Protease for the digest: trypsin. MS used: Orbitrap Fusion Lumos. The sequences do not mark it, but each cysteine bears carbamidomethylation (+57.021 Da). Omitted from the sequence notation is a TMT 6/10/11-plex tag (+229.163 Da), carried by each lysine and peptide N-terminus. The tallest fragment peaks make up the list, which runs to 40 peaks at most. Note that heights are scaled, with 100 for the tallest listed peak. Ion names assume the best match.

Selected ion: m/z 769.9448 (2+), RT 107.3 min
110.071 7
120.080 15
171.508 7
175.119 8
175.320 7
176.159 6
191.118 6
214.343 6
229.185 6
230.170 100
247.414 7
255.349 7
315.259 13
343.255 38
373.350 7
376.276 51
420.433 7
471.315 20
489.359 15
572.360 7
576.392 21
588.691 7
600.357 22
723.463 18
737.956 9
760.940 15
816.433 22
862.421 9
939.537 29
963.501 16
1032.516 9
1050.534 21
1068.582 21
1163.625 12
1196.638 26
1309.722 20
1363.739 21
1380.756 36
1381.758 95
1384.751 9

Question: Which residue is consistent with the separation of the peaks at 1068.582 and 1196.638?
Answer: Observed 128.056, residue mass 128.059, matched to glutamine (Q).

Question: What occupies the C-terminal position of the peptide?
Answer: Lysine, symbol K.

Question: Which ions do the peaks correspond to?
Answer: 376.28 -> y1; 489.36 -> y2; 576.39 -> y3; 723.46 -> y4; 939.54 -> y6; 1068.58 -> y7; 1196.64 -> y8; 343.26 -> b1; 471.32 -> b2; 600.36 -> b3; 816.43 -> b5; 963.50 -> b6; 1050.53 -> b7; 1163.63 -> b8; 1032.52 -> b7-H2O; 315.26 -> a1; 572.36 -> a3; 760.94 -> prec-H2O²⁺; 120.08 -> imm F; 230.17 -> cleaved tag

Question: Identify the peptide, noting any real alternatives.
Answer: LQESEFSIK [0.99]

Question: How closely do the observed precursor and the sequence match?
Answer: -0.5 ppm, based on a calculated m/z of 769.9452.

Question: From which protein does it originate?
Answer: Histamine N-methyltransferase (HNMT, A0ABI7YUR2), residues 266 to 274.